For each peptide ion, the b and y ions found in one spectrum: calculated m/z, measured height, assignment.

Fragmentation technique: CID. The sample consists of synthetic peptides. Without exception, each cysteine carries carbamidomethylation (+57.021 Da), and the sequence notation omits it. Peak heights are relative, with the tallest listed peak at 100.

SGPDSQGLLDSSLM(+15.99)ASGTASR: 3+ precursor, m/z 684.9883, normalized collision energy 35
<pre>
242.114,"2" <b3>
246.132,"62" <y5^2>
262.151,"3" <y2>
325.167,"1" <y7^2>
333.188,"2" <y3>
357.140,"8" <b4>
398.685,"11" <y8^2>
434.236,"6" <y4>
444.173,"8" <b5>
455.227,"17" <y9^2>
491.257,"39" <y5>
542.259,"17" <y11^2>
572.231,"26" <b6>
578.289,"32" <y6>
599.772,"34" <y12^2>
649.326,"71" <y7>
656.314,"100" <y13^2>
742.337,"32" <b8>
796.362,"30" <y8>
805.396,"15" <y16^2>
855.421,"43" <b9>
906.426,"5" <y18^2>
909.446,"9" <y9>
954.952,"7" <y19^2>
970.448,"20" <b10>
983.463,"6" <y20^2>
996.478,"4" <y10>
1057.480,"10" <b11>
1083.510,"6" <y11>
1144.512,"7" <b12>
1198.537,"1" <y12>
1257.596,"13" <b13>
1404.631,"2" <b14>
1481.726,"2" <y15>
</pre>

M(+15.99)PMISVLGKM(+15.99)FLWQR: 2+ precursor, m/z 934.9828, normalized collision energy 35
<pre>
303.178,"10" <y2>
376.136,"9" <b3>
487.264,"4" <b9^2>
489.220,"47" <b4>
489.257,"47" <y3>
541.284,"5" <y8^2>
576.252,"11" <b5>
597.826,"5" <y9^2>
602.341,"22" <y4>
634.316,"6" <b11^2>
647.360,"13" <y10^2>
675.320,"20" <b6>
747.419,"30" <y12^2>
749.409,"29" <y5>
783.898,"12" <b13^2>
788.404,"24" <b7>
812.939,"23" <y13^2>
845.426,"19" <b8>
861.465,"19" <y14^2>
896.445,"33" <y6>
973.521,"9" <b9>
1024.540,"18" <y7>
1081.561,"100" <y8>
1120.556,"9" <b10>
1194.645,"66" <y9>
1267.625,"13" <b11>
1293.714,"13" <y10>
1380.709,"56" <b12>
1380.746,"56" <y11>
1493.830,"12" <y12>
1566.788,"7" <b13>
1624.870,"1" <y13>
1694.847,"9" <b14>
1721.923,"1" <y14>
</pre>

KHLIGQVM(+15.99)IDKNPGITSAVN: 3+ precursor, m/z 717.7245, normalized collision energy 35
<pre>
232.129,"3" <y2>
266.161,"1" <b2>
303.166,"1" <y3>
339.208,"1" <b6^2>
379.245,"1" <b3>
388.742,"1" <b7^2>
390.198,"2" <y4>
462.260,"3" <b8^2>
491.246,"6" <y5>
492.329,"3" <b4>
500.775,"1" <y10^2>
518.802,"3" <b9^2>
549.351,"1" <b5>
558.288,"1" <y11^2>
576.316,"3" <b10^2>
604.330,"2" <y6>
614.830,"3" <y12^2>
661.352,"6" <y7>
677.409,"2" <b6>
688.348,"5" <y13^2>
697.385,"30" <b12^2>
758.404,"9" <y8>
774.422,"5" <b14^2>
776.478,"2" <b7>
801.911,"2" <y15^2>
830.964,"49" <b15^2>
872.447,"4" <y9>
881.488,"22" <b16^2>
886.964,"2" <y17^2>
923.513,"3" <b8>
925.004,"13" <b17^2>
943.506,"2" <y18^2>
960.522,"100" <b18^2>
1000.542,"6" <y10>
1010.056,"43" <b19^2>
1012.036,"10" <y19^2>
1036.597,"1" <b9>
1115.569,"1" <y11>
1151.624,"1" <b10>
1228.653,"1" <y12>
1279.719,"1" <b11>
1393.762,"1" <b12>
</pre>

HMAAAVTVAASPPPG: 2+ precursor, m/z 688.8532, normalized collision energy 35
<pre>
269.107,"1" <b2>
270.145,"18" <y3>
340.144,"1" <b3>
367.198,"83" <y4>
391.205,"1" <b8^2>
411.181,"1" <b4>
454.230,"18" <y5>
462.242,"1" <b10^2>
482.218,"2" <b5>
525.267,"5" <y6>
554.284,"1" <b12^2>
581.286,"12" <b6>
596.304,"29" <y7>
602.811,"8" <b13^2>
651.337,"19" <b14^2>
682.334,"1" <b7>
695.372,"1" <y8>
781.403,"21" <b8>
796.420,"11" <y9>
852.440,"6" <b9>
895.488,"2" <y10>
923.477,"23" <b10>
966.525,"1" <y11>
1010.509,"100" <b11>
1037.563,"1" <y12>
1107.562,"3" <b12>
1108.600,"2" <y13>
1204.614,"3" <b13>
1239.640,"1" <y14>
</pre>

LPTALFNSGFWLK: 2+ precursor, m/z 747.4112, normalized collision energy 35
<pre>
211.144,"1" <b2>
260.197,"5" <y2>
312.192,"4" <b3>
383.229,"18" <b4>
426.224,"1" <y7^2>
446.276,"13" <y3>
496.313,"16" <b5>
556.300,"3" <y9^2>
591.819,"1" <y10^2>
593.345,"7" <y4>
642.343,"5" <y11^2>
643.381,"12" <b6>
650.366,"13" <y5>
690.869,"78" <y12^2>
737.398,"16" <y6>
757.424,"3" <b7>
844.456,"2" <b8>
851.441,"47" <y7>
901.478,"2" <b9>
998.509,"100" <y8>
1048.546,"8" <b10>
1111.594,"37" <y9>
1182.631,"22" <y10>
1234.625,"9" <b11>
1283.678,"23" <y11>
1347.710,"8" <b12>
1380.731,"2" <y12>
</pre>

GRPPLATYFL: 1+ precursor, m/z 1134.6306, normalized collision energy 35
<pre>
408.235,"1" <b4>
442.234,"1" <y3>
521.319,"1" <b5>
543.281,"1" <y4>
592.357,"2" <b6>
614.318,"1" <y5>
693.404,"4" <b7>
727.403,"1" <y6>
824.455,"2" <y7>
856.468,"9" <b8>
921.508,"100" <y8>
1003.536,"29" <b9>
1077.609,"2" <y9>
</pre>

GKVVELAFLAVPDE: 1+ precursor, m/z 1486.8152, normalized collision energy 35
<pre>
459.209,"1" <y4>
513.303,"1" <b5>
530.246,"1" <y5>
626.387,"1" <b6>
643.330,"1" <y6>
697.424,"2" <b7>
790.398,"1" <y7>
844.493,"4" <b8>
861.435,"1" <y8>
957.577,"8" <b9>
974.519,"1" <y9>
1028.614,"18" <b10>
1103.562,"1" <y10>
1127.682,"100" <b11>
1202.630,"1" <y11>
1224.735,"1" <b12>
1301.699,"1" <y12>
1339.762,"2" <b13>
1429.794,"1" <y13>
</pre>